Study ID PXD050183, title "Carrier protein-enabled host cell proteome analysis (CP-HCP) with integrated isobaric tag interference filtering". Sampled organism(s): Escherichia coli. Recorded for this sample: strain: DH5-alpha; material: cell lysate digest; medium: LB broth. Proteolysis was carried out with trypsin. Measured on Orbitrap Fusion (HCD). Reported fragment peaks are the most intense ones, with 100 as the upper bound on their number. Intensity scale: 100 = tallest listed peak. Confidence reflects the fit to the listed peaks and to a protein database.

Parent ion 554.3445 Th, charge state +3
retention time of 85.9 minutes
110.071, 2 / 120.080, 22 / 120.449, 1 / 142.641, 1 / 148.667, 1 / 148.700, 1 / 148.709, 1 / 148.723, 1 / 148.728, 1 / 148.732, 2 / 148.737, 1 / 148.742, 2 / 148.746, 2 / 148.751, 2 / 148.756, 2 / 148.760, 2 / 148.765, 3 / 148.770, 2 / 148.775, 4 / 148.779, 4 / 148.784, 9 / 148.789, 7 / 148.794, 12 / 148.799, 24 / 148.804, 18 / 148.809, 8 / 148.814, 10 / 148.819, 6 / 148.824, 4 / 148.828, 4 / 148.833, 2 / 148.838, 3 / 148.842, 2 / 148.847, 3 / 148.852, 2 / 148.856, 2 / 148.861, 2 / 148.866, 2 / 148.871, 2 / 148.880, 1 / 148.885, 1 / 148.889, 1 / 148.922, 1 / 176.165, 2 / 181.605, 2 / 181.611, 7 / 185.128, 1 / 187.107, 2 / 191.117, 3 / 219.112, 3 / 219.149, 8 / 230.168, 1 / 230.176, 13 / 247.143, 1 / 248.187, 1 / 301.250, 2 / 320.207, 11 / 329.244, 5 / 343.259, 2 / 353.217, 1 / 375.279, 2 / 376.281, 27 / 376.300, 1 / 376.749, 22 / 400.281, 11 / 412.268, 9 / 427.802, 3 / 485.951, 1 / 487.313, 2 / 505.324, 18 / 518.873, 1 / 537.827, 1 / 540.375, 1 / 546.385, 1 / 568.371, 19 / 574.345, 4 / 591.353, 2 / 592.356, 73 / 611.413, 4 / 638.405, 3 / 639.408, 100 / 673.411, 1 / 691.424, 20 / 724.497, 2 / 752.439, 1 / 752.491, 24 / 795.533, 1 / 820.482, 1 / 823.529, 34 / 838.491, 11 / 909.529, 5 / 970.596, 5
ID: (tmt)-VAPAALAFVSEK(tmt) - 99%
Elemental formula: C72[13C]8H131N15[15N]2O20 | Calculated mass: 1659.9965 Da | Explained intensity: 61% | Bond coverage: 10 of 11
Fragment matches:
m/z 376.28: y1
m/z 505.32: y2
m/z 592.36: y3
m/z 691.42: y4
m/z 838.49: y5
m/z 909.53: y6
m/z 329.24: b1
m/z 400.28: b2
m/z 568.37: b4
m/z 639.41: b5
m/z 752.49: b6
m/z 823.53: b7
m/z 970.60: b8
m/z 487.31: y2-H2O
m/z 574.35: y3-H2O
m/z 673.41: y4-H2O
m/z 820.48: y5-H2O
m/z 301.25: a1
m/z 540.38: a4
m/z 611.41: a5
m/z 724.50: a6
m/z 795.53: a7
m/z 185.13: int. AL
m/z 187.11: int. VS
m/z 191.12: int. AF-CO
m/z 219.11: int. AF
m/z 120.08: immonium F